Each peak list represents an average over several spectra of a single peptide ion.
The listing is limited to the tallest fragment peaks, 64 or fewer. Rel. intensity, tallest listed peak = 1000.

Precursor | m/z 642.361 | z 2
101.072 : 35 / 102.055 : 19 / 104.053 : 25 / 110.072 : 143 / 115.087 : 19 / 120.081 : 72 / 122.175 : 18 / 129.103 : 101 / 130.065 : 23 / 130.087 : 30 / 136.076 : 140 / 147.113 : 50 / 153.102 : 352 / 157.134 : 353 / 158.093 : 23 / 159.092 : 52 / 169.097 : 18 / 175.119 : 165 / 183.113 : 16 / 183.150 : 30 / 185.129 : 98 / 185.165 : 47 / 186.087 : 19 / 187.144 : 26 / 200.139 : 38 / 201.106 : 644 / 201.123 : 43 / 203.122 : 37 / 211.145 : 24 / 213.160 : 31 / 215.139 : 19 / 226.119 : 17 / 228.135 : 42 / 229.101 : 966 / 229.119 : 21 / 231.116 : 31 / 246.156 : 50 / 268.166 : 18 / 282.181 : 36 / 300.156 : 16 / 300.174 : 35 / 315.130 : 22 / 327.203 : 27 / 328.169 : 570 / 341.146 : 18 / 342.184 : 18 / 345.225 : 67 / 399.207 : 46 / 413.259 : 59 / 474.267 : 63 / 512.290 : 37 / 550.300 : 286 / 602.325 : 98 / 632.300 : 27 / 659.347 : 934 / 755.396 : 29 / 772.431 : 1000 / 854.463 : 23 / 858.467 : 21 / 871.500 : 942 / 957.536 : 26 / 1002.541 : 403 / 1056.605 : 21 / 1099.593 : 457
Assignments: 175.119 = y1 +R; 246.156 = y2 +A; 345.225 = y3 +V; 474.267 = y4 +E; 602.325 = y5 +Q; 659.347 = y6 +G; 772.431 = y7 +L; 871.500 = y8 +V; 1002.541 = y9 +M; 1099.593 = y10 +P; 550.300 = y10(2+); 185.129 = b2 +AI; 282.181 = b3 +P; 512.290 = b5 +MV; 158.093 = y1-NH3; 157.134 = a2; 183.150 = int(IP-CO); 185.165 = int(VL-CO); 186.087 = int(GQ); 201.106 = int(PM-CO); 201.123 = int(EV-CO); 203.122 = int(MV-CO); 211.145 = int(IP); 213.160 = int(VL); 229.101 = int(PM); 229.119 = int(EV); 231.116 = int(MV); 300.156 = int(EVA); 315.130 = int(GQE); 328.169 = int(PMV); 342.184 = int(IPM); 101.072 = immonium Q; 102.055 = immonium E; 104.053 = immonium M
Sequence: AIPMVLGQEVAR
How sure: 99%
Could also be: none found
PTMs: none
Elemental formula: C56H98N16O16S
Monoisotopic mass: 1282.7067 Da
Share of listed intensity explained: 83%
Order not fixed by the main ion series: A1-I2

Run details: The sample under study is from Escherichia coli. The spectra were recorded with HCD fragmentation.